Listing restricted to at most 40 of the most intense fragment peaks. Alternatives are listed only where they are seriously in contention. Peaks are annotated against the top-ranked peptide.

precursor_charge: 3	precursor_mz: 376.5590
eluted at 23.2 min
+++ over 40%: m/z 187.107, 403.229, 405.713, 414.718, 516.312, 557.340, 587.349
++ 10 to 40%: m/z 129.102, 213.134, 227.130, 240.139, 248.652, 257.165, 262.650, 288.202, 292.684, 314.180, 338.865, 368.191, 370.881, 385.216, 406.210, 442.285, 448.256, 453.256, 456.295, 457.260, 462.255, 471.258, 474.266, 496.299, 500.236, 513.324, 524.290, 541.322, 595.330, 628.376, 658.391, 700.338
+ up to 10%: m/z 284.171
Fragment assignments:
mz,ion
288.202,y2 +RL
403.229,y3 +D
516.312,y4 +L
587.349,y5 +A
658.391,y6 +A
541.322,b5
385.216,y3-H2O
453.256,b4-NH3
227.130,b4-NH3^2
524.290,b5-NH3
262.650,b5-NH3^2
595.330,b6-NH3
513.324,a5
370.881,precursor-NH3^3
Best candidate: KRGQAALDRL
Certainty: near certain
Competing matches: none
Modified residues: none
Theoretical neutral mass: 1126.6571 Da
Share of listed intensity explained: 38%
Source protein: Large ribosomal subunit protein uL13 (RPL13A, P40429)
Position in protein: 93-102
Species: Homo sapiens
Order not fixed by the main ion series: K1-Q4, R9-L10

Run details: The sample is from Homo sapiens. Sample details: material: frontal cortex; clinical group: Alzheimer's disease. The digesting enzyme was Lys-N. These are HCD spectra acquired on Orbitrap Eclipse.